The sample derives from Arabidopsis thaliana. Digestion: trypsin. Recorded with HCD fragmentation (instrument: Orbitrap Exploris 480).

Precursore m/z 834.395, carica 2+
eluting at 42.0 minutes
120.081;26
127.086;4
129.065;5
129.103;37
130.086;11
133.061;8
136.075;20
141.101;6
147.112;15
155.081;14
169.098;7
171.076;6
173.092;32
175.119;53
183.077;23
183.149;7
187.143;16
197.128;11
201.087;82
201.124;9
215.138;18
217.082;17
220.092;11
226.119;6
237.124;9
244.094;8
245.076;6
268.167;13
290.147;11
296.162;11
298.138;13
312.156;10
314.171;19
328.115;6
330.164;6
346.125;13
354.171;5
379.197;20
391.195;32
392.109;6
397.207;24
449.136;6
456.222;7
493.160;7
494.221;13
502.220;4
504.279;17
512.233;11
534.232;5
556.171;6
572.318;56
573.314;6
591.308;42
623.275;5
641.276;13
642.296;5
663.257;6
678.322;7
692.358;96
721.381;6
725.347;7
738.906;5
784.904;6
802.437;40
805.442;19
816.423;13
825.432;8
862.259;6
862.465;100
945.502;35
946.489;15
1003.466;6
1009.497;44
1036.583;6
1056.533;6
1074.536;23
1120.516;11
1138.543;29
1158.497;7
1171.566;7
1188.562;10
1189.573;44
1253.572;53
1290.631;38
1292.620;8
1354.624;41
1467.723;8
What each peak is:
y8 862.465
y6 692.358
b2 201.087
y1 175.119
y11 1253.572
y9 1009.497
y11-CH4SO 1189.573
y5 591.308
y12 1354.624
y9-CH4SO 945.502
a2 173.092
y3 391.195
y10 1138.543
b4-H2O 397.207
b2-H2O 183.077
b3 314.171
y7 805.442
internal LT 215.138
y4 504.279
internal TD 217.082
internal LT-CO 187.143
internal TDE 346.125
b6-H2O 641.276
b5-H2O 512.233
internal LT-H2O 197.128
b3-H2O 296.162
y2 290.147
internal LTD-H2O 312.156
internal SL 201.124
y13-H2O++ 725.347
internal TDEM[+15.9949] 493.160
internal DE 245.076
internal TDE-H2O 328.115
internal LTD 330.164
internal DEM[+15.9949]G 449.136
Candidate: EALTDEM[+15.9949]GLTSLTDR (confidence 0.99)
PTMs: oxidation on M7
Elemental formula: C67H114N18O29S
Monoisotopic mass: 1666.7720 Da
Share of listed intensity explained: 61%
Backbone bonds with an ion: 13 of 14
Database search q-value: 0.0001